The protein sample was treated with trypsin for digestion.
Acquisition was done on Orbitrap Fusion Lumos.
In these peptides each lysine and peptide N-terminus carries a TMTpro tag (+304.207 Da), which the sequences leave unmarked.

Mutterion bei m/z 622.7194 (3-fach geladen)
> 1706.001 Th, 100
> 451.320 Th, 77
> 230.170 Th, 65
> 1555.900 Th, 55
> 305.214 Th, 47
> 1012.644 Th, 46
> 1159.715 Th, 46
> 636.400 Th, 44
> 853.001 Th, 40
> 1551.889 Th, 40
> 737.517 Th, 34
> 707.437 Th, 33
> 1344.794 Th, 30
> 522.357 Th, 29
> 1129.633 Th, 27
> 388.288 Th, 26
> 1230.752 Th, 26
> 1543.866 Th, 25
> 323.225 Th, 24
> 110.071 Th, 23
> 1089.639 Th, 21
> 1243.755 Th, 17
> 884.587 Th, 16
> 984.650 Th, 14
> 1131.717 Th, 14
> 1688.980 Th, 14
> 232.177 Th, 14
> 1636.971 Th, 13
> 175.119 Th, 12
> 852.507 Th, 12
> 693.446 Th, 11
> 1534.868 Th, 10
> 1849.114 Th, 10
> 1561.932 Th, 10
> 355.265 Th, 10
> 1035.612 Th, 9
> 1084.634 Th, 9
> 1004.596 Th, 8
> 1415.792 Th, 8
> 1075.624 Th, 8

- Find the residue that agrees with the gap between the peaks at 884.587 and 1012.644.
  The gap is 128.057, which matches glutamine (Q), residue mass 128.059.

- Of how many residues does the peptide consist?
  8 residues.

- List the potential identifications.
  KFQFANAK (99%)

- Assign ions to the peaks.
  y1+ 451.320; y2+ 522.357; y3+ 636.400; y4+ 707.437; y7+ 1129.633; b1+ 737.517; b2+ 884.587; b3+ 1012.644; b4+ 1159.715; b5+ 1230.752; b6+ 1344.794; a3+ 984.650; a4+ 1131.717; whole tag 305.214